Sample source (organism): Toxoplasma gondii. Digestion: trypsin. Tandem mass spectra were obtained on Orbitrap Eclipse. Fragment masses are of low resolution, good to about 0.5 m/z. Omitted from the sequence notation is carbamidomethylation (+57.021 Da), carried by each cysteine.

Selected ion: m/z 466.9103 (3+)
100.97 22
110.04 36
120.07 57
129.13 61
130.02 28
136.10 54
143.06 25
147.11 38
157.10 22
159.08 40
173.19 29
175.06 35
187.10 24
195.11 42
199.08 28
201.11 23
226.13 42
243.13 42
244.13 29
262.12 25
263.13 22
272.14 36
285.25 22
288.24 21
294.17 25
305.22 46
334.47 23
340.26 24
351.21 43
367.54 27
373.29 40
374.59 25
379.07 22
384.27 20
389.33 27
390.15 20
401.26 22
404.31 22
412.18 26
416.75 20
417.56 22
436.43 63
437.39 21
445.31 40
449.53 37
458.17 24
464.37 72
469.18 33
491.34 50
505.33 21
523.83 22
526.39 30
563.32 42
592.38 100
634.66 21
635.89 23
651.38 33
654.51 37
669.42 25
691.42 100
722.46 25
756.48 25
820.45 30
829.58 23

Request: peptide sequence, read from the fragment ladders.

From precursor m/z 466.9103 and charge 3+, the neutral mass comes to 1397.709 Da.

y series read C-terminus first; origin at water plus a proton (19.018):
y1 147.11: +128.09 = K/Q
y3 305.22: +158.11 = a gap that could be A + S, or G + T
y4 404.31: +99.09 = V
y5 491.34: +87.03 = S
y6 651.38: +160.04 = C(+57.02)
y7 722.46: +71.08 = A
MH+ minus the last y ion: 676.26 = a gap, left open

b ions: N-terminus first, starting mass one proton (1.007):
b2 195.11: +194.10 = a gap that could be G + H, or P + P
b3 294.17: +99.06 = V
b4 351.21: +57.04 = G
b5 464.37: +113.16 = L/I
b6 563.32: +98.95 = V

b 563.32 plus y 722.46 differs from the neutral mass plus two protons by 113.94 = N

Reading, N- to C-terminus: (194.10 Da)VGLVNACSV(158.11 Da)(K/Q) (unresolved stretches are given as masses). Each L may be isoleucine.

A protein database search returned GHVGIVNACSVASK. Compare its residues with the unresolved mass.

194.10 = GH (calculated 194.080)
158.11 = AS (calculated 158.069)
Peptide mass: 1397.709 Da (calculated).

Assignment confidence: confident, 99%
Fragment assignments: 110.04 = immonium H, 129.13 = y(1)-H2O, 147.11 = y(1), 195.11 = b(2), 288.24 = y(3)-NH3, 294.17 = b(3), 305.22 = y(3), 351.21 = b(4), 404.31 = y(4), 464.37 = b(5), 491.34 = y(5), 563.32 = b(6), 651.38 = y(6), 722.46 = y(7)